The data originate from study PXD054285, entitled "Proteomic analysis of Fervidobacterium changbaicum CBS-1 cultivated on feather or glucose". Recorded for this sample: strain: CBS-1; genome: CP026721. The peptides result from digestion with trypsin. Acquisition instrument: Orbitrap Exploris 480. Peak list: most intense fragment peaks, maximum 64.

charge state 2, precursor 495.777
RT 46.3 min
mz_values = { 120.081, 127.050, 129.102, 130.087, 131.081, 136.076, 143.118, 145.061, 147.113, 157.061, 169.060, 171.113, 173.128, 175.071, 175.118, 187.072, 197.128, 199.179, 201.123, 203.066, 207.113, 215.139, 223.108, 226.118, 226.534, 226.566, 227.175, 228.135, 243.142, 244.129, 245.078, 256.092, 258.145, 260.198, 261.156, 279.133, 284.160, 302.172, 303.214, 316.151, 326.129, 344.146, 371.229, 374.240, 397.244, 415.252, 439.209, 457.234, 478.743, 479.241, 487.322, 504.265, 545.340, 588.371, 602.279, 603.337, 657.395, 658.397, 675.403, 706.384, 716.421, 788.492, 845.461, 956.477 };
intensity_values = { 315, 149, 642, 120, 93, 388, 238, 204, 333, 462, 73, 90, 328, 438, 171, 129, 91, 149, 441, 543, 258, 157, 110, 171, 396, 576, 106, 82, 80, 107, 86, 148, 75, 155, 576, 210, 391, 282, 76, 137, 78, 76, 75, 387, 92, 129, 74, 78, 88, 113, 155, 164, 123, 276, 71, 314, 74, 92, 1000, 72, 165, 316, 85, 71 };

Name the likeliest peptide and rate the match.
SDISTIINK [99%]

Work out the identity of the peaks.
y1-H2O at 129.10, y1-NH3 at 130.09, y1 at 147.11, a2 at 175.07, b2 at 203.07, y2-NH3 at 244.13, y2 at 261.16, internal IST-H2O at 284.16, internal IST at 302.17, b3 at 316.15, y3 at 374.24, internal ISTI at 415.25, y4 at 487.32, y5 at 588.37, y6-H2O at 657.40, y6 at 675.40, y7 at 788.49
Further peaks fit a co-eluting peptide: MGHIYPEILEKR (3+, m/z 495.93): y1 at 175.12, y2 at 303.21, b3 at 326.13, b4 at 439.21, y4 at 545.34, b5 at 602.28